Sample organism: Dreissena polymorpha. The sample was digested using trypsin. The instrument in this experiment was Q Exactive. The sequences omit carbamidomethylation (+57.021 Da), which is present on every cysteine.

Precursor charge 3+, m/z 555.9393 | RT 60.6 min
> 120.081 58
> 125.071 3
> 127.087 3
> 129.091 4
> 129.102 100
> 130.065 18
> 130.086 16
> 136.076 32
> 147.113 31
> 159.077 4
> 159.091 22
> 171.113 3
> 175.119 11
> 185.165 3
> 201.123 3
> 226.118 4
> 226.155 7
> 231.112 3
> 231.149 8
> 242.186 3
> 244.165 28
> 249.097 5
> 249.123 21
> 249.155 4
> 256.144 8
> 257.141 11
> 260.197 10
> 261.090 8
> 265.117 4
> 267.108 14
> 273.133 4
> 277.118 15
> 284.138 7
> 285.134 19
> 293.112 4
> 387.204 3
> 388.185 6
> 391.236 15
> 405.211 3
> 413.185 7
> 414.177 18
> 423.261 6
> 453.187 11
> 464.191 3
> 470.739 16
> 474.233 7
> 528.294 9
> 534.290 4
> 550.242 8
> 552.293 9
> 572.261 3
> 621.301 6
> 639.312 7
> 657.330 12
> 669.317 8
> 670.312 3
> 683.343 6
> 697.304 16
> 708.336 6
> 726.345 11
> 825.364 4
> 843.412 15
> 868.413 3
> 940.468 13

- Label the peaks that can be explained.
  120.081 is immonium F, 129.102 is y1-H2O, 130.086 is y1-NH3, 147.113 is y1, 159.091 is immonium W, 226.155 is y2-H2O, 244.165 is y2, 387.204 is b3-H2O, 388.185 is b3-NH3, 391.236 is y3, 405.211 is b3, 413.185 is PWE internal, 414.177 is EHF internal, 453.187 is WEH internal, 470.739 is y7++, 528.294 is y4, 550.242 is PWEH internal, 621.301 is b5-H2O, 639.312 is b5, 657.330 is y5, 697.304 is PWEHF internal, 708.336 is b6-H2O, 726.345 is b6, 843.412 is y6, 940.468 is y7

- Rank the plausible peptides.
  {"KFEFSSPWEHFPK": "99%"}